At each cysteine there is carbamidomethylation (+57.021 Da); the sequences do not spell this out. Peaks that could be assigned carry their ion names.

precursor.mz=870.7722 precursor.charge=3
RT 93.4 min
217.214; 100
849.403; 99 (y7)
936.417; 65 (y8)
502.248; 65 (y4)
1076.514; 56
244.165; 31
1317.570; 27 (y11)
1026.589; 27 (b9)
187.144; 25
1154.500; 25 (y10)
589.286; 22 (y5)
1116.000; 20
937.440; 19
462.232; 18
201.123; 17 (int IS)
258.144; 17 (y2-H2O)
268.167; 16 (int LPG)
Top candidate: LKEISVQDLPGIYSMSPYSPEEK, 90%
PTMs: none
Chemical formula: C117H184N26O39S
Precursor mass error: +0.5 ppm
Bond coverage: 7 of 22
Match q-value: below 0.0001
From protein: Ferrous iron transport protein B (feoB, Q8DVC3)
Location: 46-68
Species: Streptococcus mutans
Order taken from the database: L1-L9, P10-I12, S14-M15, P17-Y18, P20-K23

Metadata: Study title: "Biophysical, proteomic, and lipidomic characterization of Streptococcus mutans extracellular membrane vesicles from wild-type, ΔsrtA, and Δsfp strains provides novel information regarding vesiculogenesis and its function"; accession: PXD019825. Species of origin: Streptococcus mutans serotype C. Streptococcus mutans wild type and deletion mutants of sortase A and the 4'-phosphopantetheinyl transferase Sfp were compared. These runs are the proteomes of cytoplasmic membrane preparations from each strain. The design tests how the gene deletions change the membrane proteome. Sample conditions: material: cytoplasmic membrane; medium: Terleckyj defined medium; genotype: sfp deletion. Enzyme: trypsin. Acquisition instrument: Q Exactive HF.